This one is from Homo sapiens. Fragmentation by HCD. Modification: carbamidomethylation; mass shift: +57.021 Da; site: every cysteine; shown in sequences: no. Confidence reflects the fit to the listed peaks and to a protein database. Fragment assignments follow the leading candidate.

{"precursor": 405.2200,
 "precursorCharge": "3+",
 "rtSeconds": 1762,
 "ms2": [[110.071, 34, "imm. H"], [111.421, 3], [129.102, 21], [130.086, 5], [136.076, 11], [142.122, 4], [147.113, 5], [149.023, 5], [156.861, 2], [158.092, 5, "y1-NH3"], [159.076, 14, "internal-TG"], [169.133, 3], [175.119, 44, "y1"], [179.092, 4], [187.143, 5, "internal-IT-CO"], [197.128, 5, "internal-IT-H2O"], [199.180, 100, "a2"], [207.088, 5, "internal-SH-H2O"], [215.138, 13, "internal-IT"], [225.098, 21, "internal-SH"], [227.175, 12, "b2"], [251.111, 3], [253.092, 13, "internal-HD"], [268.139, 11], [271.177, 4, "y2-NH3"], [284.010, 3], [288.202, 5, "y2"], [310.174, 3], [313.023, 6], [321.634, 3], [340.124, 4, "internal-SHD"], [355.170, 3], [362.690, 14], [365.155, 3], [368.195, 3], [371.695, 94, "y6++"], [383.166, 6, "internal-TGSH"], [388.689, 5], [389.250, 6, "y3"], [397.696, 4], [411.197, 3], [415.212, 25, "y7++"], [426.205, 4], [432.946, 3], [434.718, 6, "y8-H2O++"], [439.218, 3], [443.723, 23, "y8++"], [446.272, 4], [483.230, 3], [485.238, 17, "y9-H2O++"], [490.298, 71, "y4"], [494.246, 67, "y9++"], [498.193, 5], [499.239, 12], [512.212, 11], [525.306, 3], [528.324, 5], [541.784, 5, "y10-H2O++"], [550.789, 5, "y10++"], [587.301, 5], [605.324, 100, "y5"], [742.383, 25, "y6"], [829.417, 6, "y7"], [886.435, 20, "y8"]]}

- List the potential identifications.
  IITGSHDTTIR
How sure: fairly high
Competing matches: none